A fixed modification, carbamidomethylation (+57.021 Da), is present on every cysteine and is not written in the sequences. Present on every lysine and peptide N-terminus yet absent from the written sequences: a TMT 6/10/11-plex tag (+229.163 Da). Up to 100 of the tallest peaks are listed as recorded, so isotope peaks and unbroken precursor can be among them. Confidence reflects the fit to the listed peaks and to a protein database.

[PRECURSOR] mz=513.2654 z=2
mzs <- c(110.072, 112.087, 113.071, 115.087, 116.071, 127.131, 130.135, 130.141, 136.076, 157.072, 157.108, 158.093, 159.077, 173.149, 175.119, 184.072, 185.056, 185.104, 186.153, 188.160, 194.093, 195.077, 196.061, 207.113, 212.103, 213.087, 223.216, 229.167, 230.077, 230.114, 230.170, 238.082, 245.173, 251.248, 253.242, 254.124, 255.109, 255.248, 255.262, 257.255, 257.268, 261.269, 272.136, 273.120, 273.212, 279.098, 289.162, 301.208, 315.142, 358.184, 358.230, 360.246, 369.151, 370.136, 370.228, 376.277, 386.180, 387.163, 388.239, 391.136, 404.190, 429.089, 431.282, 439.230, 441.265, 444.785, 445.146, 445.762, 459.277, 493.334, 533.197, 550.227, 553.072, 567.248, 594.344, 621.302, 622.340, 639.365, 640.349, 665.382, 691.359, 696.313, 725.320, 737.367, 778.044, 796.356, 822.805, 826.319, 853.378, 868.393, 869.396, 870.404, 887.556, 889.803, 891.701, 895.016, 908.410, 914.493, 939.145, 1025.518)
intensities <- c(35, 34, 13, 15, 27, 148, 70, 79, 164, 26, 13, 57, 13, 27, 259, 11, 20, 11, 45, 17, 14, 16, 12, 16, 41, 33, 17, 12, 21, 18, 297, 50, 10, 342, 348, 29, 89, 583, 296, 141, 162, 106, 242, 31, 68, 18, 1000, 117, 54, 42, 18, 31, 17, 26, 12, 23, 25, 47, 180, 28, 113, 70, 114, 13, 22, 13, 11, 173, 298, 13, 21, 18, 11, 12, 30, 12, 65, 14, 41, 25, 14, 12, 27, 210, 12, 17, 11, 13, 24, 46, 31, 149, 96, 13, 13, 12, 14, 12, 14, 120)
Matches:
  ASAYN[Deamidated]NR, probability 0.98
Molecular formula: C40[13C]4H69N12[15N]O15
Cleavages seen: 6 of 6
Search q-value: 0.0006
Neutral mass: 1024.516 Da
Order not fixed by the main ion series: none
Peak identities:
y1 +R: 175.119
y2 +N: 289.162
y3 +N[Deamidated]: 404.190
y4 +Y: 567.248
y6 +SA: 725.320
b1 +A: 301.208
b2 +S: 388.239
b3 +A: 459.277
b4 +Y: 622.340
b5 +N[Deamidated]: 737.367
y1-H2O: 157.108
y1-NH3: 158.093
y2-NH3: 272.136
y3-H2O: 386.180
y3-NH3: 387.163
y4-NH3: 550.227
b2-H2O: 370.228
b3-H2O: 441.265
a1: 273.212
a2: 360.246
a3: 431.282
a4: 594.344
prec: 1025.518
int. SA: 159.077
int. N[Deamidated]N: 230.077
int. YN[Deamidated]: 279.098
imm R-NH3: 112.087
imm Y: 136.076
tag ion: 230.170
reporter ion: 127.131
reporter ion: 130.135
reporter ion: 130.141

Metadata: Biological source: Cyprinodon variegatus. Experimental condition: run type: fraction series; material: liver; sex: male; TMT mix: 5 ethinyl estradiol 100 ng/L pools and 5 solvent control (DMSO) pools; time: 7 days exposure. For digestion, trypsin was used. The spectra were recorded on LTQ Orbitrap Elite.